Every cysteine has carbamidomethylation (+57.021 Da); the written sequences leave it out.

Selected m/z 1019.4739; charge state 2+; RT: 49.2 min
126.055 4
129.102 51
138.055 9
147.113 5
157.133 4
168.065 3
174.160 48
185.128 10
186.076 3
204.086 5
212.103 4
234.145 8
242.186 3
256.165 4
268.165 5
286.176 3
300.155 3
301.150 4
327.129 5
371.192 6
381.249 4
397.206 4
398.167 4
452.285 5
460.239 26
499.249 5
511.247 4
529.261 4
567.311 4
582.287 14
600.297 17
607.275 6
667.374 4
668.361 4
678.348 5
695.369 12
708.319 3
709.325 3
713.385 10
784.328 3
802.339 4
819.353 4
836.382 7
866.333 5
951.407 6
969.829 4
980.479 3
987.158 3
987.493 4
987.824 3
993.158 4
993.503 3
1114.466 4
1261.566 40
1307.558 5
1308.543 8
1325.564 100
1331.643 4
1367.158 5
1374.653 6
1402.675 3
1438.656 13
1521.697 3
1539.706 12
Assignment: ALADQTLPNYDQTM[Oxidation]PESK (50%) or ALADQTIPNYDQTM[Oxidation]PESK (50%)
I/L variants: identical fragment masses.
Measured neutral mass: 2036.933 Da
Ions assigned, assuming the first:
m/z 129.102: y1-18
m/z 147.113: y1
m/z 157.133: a2
m/z 185.128: b2
m/z 212.103: internal-PN
m/z 234.145: y2
m/z 256.165: b3
m/z 300.155: internal-LAD
m/z 371.192: b4
m/z 460.239: y4
m/z 499.249: b5
m/z 582.287: b6-18
m/z 600.297: b6
m/z 607.275: y5
m/z 695.369: b7-18
m/z 708.319: y6
m/z 713.385: b7
m/z 819.353: y7-17
m/z 836.382: y7
m/z 951.407: y8
m/z 1114.466: y9
m/z 1261.566: y11-64
m/z 1307.558: y11-18
m/z 1308.543: y11-17
m/z 1325.564: y11
m/z 1374.653: y12-64
m/z 1438.656: y12
m/z 1521.697: y13-18
m/z 1539.706: y13

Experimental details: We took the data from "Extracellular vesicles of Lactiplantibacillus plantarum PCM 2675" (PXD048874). The sample: organism: Lactiplantibacillus plantarum; strain: PCM 2675; material: extracellular vesicles; medium: MRS agar. Enzyme used for proteolysis: trypsin. The mass spectrometer was Q Exactive HF.